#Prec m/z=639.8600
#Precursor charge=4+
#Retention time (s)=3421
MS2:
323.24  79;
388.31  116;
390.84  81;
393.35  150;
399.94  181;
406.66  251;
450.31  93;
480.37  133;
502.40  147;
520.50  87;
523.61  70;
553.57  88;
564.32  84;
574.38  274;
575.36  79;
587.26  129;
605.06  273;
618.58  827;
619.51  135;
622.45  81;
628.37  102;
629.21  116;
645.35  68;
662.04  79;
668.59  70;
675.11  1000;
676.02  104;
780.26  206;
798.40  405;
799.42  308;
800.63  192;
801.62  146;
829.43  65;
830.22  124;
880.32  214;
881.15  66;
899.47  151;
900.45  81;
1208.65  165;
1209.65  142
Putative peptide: (+304.21)-GPDAASK(+304.21)LPLVTPHTQC(+57.02)R (90%)
Modifications: a TMTpro tag on the N-terminus, a TMTpro tag on K7 and carbamidomethylation on C17; Chemical formula: C99[13C]14H188N28[15N]4O32S; Error: -1.2 ppm; Share of listed intensity explained: 61%; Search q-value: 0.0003; Species: Homo sapiens; Observed mass: 2555.411 Da; Stretches of unproven order: G1-D3, A5-K7, P9-L10, P13-H14, T15-R18
Assignments: 323.24 is b4++, 399.94 is y6++, 450.31 is y7++, 564.32 is y4, 574.38 is b3, 575.36 is b3 iso1, 605.06 is y10++, 618.58 is b7++, 645.35 is b4, 675.11 is b8++, 780.26 is b10++, 798.40 is y6, 829.43 is b11++, 880.32 is b12++, 899.47 is y7, 900.45 is y7 iso1, 1208.65 is y10, 1209.65 is y10 iso1

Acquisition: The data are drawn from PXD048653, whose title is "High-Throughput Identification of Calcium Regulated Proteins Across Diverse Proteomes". Sample from Homo sapiens. Sample conditions: strain: HEK293T; material: cell lysate, soluble fraction after heating; treatment: thermal gradient 42-62 °C (PISA); fraction: 2. The proteins underwent trypsin digestion. Mass spectrometer Orbitrap Eclipse, fragmentation CID. The fragment scans are low resolution (about ±0.5 m/z).